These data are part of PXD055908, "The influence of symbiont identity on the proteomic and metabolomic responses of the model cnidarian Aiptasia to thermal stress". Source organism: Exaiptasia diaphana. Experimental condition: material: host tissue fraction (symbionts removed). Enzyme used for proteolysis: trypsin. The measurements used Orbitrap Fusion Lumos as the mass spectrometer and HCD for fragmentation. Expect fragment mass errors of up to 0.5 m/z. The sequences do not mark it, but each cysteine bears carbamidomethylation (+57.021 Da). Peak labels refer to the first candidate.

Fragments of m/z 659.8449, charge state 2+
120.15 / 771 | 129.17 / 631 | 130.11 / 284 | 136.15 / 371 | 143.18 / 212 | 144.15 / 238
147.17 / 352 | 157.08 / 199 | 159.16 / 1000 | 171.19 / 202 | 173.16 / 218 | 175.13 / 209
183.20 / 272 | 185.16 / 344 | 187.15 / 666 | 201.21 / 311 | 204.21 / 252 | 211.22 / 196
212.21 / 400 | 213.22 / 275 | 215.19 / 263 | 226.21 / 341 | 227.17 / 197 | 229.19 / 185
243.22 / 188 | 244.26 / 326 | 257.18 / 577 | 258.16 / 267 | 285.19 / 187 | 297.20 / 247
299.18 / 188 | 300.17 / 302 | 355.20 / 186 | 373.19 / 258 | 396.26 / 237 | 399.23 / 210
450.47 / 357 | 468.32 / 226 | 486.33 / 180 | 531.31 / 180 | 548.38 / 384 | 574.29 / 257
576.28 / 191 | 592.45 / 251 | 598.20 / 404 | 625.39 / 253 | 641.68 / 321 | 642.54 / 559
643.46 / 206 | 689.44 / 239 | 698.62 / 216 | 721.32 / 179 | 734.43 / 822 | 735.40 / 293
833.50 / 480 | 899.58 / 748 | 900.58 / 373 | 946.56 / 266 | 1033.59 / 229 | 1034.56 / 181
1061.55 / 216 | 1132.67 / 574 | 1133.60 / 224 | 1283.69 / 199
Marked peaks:
y1 +K: 147.17
y5: 548.38
y6 +W: 734.43
y7 +V: 833.50
y8 +L: 946.56
y9 +D: 1061.55
y10 +A: 1132.67
b2 +SV: 187.15
b3 +A: 258.16
b4 +D: 373.19
b5 +L: 486.33
y1-H2O: 129.17
y2-NH3: 201.21
b4-H2O: 355.20
b5-H2O: 468.32
y5-NH3 or y9²⁺: 531.31
y6 M+1: 735.40
y10 M+1: 1133.60
Potential peptides:
1. SVADLVWGCLAK (0.99)
Chemical formula: C59H95N15O17S; Calculated mass: 1317.6751 Da; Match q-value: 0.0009; From protein: Menin (A0A913XBH8); Residues: 98-109; Organism: Exaiptasia diaphana; Order not shown by the fragments: S1-V2, G8-A11